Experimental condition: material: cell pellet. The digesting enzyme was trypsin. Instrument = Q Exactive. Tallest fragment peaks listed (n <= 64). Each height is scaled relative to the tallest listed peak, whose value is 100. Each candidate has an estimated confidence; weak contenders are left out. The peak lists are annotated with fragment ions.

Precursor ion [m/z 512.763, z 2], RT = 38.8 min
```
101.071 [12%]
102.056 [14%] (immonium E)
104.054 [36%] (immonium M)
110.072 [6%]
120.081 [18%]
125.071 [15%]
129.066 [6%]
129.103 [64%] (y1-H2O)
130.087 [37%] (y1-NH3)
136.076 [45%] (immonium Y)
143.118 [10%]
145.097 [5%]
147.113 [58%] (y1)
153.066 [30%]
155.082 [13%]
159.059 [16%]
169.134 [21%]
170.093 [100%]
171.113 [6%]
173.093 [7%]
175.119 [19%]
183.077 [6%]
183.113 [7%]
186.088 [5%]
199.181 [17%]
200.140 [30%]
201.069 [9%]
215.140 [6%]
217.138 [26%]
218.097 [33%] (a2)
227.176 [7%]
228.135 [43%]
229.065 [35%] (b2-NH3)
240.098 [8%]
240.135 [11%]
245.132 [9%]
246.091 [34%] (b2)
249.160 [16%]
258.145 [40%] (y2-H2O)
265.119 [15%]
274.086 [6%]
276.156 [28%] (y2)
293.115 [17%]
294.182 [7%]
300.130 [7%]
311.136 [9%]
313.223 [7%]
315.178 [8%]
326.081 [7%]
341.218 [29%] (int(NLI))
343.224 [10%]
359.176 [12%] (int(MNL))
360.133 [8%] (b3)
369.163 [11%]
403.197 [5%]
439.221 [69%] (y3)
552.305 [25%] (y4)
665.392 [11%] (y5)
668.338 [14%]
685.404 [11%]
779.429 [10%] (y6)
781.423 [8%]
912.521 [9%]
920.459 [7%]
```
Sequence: NMNLIYEK (0.99)
Elemental formula: C45H73N11O14S; Explained intensity: 48%; Source protein: OmpA-like domain-containing protein (HMPREF9195_02018, A0AA87NKH6)